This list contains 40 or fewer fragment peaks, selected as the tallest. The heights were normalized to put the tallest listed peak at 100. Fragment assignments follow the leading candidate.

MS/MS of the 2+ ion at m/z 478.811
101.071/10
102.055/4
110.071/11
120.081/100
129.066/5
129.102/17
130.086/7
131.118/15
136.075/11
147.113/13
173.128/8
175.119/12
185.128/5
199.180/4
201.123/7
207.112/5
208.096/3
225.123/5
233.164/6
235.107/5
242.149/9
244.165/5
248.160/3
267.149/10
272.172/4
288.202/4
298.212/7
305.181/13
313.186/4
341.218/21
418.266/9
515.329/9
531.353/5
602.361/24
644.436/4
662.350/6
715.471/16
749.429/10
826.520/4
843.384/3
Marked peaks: 101.071 Q immonium; 129.102 y1-H2O; 130.086 y1-NH3; 147.113 y1; 201.123 y4-NH3++; 225.123 b2-NH3; 242.149 b2; 248.160 y2; 298.212 internal ALL; 305.181 y3; 313.186 b3; 418.266 y4; 531.353 y5; 644.436 y6; 715.471 y7
Proposed peptide: LQALLIGTK
Chance of being right: 99%
Alternatives: none in contention
Molecular formula: C44H81N11O12
Monoisotopic mass: 955.6066 Da
Intensity explained: 30%
Cleavages seen: 7 of 8
Organism: Drosophila melanogaster
Measured neutral mass: 955.607 Da

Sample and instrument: The sample under study is from Drosophila melanogaster. Protein cleavage by trypsin. MS2 spectra: HCD, acquired on Q Exactive.